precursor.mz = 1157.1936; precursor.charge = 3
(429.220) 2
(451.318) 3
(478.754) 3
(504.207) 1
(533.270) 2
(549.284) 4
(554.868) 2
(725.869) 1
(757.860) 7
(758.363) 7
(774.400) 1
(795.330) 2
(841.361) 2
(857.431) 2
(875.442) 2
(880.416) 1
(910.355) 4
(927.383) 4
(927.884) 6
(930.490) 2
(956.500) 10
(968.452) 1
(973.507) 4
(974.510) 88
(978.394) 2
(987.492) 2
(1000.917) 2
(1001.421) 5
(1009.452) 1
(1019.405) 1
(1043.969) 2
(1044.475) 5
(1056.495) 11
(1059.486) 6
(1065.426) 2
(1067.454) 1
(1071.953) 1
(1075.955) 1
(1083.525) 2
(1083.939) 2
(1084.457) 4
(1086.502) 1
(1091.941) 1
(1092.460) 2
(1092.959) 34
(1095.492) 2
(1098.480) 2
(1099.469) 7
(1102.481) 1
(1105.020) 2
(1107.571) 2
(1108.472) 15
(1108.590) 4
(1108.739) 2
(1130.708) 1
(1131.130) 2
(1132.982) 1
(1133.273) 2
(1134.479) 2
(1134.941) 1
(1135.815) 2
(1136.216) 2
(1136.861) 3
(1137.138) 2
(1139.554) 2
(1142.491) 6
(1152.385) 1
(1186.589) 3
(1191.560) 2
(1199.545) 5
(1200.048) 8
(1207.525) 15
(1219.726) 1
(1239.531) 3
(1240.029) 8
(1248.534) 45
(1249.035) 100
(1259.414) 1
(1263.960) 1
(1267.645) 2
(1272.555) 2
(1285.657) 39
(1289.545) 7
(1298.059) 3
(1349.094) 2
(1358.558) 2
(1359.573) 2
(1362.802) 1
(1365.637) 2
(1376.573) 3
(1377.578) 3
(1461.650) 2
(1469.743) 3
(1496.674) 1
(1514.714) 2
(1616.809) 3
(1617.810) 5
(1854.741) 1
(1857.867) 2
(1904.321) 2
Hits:
1) (+304.21)-DEPQTVPDVPSFGDS(+79.97)PPLSPIDM(+15.99)DTQER - 99%
Elemental formula: C139[13C]7H227N34[15N]2O57PS | Mass error: -0.4 ppm | Protein: Transcription factor JunD (Jund, P15066) | Species: Mus musculus | Observed mass: 3468.559 Da
Peaks accounted for: 504.207 is internal-PSFGD; 533.270 is y(4)+; 549.284 is b(2)+; 757.860 is y(13)++; 758.363 is y(13)++ M+1; 774.400 is b(4)+; 795.330 is y(6)+; 841.361 is y(14)++; 857.431 is b(5)-H2O+; 875.442 is b(5)+; 910.355 is y(7)+; 927.383 is y(16)++; 927.884 is y(16)++ M+1; 956.500 is b(6)-H2O+; 974.510 is b(6)+; 1000.917 is y(17)++; 1001.421 is y(17)++ M+1; 1043.969 is y(19)-H3PO4++; 1056.495 is y(9)-CH4SO+; 1092.959 is y(19)++; 1102.481 is y(9)-H2O+; 1142.491 is y(20)++; 1186.589 is b(8)+; 1199.545 is y(22)-H3PO4++; 1200.048 is y(22)-H3PO4++ M+1; 1207.525 is y(10)+; 1239.531 is y(22)-H2O++; 1240.029 is y(22)-NH3++; 1248.534 is y(22)++; 1249.035 is y(22)++ M+1; 1267.645 is b(9)-H2O+; 1285.657 is b(9)+; 1289.545 is y(23)-NH3++; 1298.059 is y(23)++; 1469.743 is b(11)+; 1514.714 is y(13)+; 1616.809 is b(12)+; 1617.810 is b(12)+ M+1; 1857.867 is b(15)-H3PO4+

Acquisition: Species: Mus musculus. Recorded for this sample: material: bone marrow-derived macrophages. Protease used: trypsin. The measurements used Orbitrap Eclipse as the mass spectrometer and CID for fragmentation.